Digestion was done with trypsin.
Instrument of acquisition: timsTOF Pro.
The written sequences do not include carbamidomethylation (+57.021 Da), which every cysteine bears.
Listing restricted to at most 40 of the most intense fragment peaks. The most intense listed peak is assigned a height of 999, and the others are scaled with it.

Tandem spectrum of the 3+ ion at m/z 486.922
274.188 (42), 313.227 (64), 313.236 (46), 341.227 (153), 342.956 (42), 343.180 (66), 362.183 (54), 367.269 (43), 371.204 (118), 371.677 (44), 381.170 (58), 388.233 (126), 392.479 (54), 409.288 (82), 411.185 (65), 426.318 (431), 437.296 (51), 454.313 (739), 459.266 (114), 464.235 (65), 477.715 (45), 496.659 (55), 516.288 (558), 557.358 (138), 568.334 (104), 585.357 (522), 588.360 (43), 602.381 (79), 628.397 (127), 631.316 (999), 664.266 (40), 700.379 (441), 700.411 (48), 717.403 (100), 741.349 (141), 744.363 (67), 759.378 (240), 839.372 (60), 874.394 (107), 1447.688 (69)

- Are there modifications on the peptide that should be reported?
  No, nothing to report.

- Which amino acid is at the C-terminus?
  Residue: arginine (R).

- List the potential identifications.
  RLAIMDQDGANVR
Conf.: 99%

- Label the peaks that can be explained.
  274.19 (y2); 313.24 (a3); 341.23 (b3); 371.20 (y3-NH3); 371.68 (y7-NH3++); 388.23 (y3); 426.32 (a4); 437.30 (b4-NH3); 454.31 (b4); 459.27 (y4); 516.29 (y5); 557.36 (a5); 568.33 (b5-NH3); 585.36 (b5); 631.32 (y6); 700.38 (b6); 759.38 (y7); 874.39 (y8)

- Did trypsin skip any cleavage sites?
  Number missed: 1, directly after R1.